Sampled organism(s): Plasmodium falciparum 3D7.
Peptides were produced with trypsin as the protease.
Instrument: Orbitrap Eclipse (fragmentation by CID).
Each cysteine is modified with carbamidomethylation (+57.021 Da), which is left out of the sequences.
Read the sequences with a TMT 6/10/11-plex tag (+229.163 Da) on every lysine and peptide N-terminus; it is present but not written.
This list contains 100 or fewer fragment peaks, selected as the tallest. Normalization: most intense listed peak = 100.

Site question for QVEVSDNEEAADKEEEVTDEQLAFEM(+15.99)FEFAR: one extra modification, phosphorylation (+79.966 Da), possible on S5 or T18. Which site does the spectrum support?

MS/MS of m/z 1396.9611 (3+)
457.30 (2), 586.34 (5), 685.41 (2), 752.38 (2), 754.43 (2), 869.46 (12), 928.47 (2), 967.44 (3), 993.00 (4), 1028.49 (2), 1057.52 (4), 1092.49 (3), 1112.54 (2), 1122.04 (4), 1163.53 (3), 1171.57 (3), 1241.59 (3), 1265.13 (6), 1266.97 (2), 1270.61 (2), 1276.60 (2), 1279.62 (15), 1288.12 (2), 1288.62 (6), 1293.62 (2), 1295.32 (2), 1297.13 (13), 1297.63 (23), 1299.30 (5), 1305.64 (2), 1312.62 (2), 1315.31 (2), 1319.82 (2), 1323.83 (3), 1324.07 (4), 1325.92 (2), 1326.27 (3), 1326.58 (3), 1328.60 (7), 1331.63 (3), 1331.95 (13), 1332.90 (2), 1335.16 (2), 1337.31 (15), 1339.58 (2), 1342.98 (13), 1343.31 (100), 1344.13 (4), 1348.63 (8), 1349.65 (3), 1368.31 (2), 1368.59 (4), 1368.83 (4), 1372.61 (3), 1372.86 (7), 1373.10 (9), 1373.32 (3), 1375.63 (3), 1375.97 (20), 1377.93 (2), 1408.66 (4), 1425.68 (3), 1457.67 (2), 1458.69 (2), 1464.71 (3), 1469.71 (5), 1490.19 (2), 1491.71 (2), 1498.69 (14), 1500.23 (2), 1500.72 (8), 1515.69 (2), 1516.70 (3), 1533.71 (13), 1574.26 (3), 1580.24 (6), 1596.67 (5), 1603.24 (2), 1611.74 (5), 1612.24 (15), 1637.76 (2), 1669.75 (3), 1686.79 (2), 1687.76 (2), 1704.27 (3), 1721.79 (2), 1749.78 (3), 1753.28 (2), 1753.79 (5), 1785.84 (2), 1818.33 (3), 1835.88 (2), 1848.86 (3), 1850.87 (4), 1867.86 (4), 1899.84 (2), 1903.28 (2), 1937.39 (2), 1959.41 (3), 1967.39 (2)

site: S5 | peptide: QVEVS(+79.97)DNEEAADKEEEVTDEQLAFEM(+15.99)FEFAR. S5 fits y19^2+ at 1297.13, b12 at 1596.67 and y25^2+ at 1611.74; the alternative, T18, fails to.

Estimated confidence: 0.99
Annotated peaks:
457.30: b2
586.34: b3
685.41: b4
752.38: y6-CH4SO
754.43: b5-H3PO4
869.46: b6-H3PO4
928.47: b13-H3PO4^2+
967.44: b6
993.00: b14-H3PO4^2+
1028.49: y8-CH4SO
1057.52: b15-H3PO4^2+
1092.49: y8
1112.54: b8-H3PO4
1122.04: b16-H3PO4^2+
1163.53: y9
1171.57: b17-H3PO4^2+
1241.59: b9-H3PO4
1265.13: y19-CH4SO^2+
1276.60: y10
1279.62: b19-H3PO4^2+
1288.12: y19-H2O^2+
1288.62: y19-NH3^2+
1297.13: y19^2+
1297.63: y19^2+ isotope
1312.62: b10-H3PO4
1328.60: b19^2+
1339.58: b9
1344.13: b20-H3PO4^2+
1375.63: prec-CH4SO^3+
1425.68: y22^2+
1464.71: b22-H3PO4^2+
1469.71: y12-CH4SO
1490.19: y23^2+
1498.69: b12-H3PO4
1500.23: b23-H3PO4^2+
1515.69: y12-H2O
1516.70: y12-NH3
1533.71: y12
1596.67: b12
1603.24: y25-NH3^2+
1611.74: y25^2+
1612.24: y25^2+ isotope
1749.78: y14
1753.28: y28-H3PO4^2+
1753.79: y28-H3PO4^2+ isotope
1848.86: y15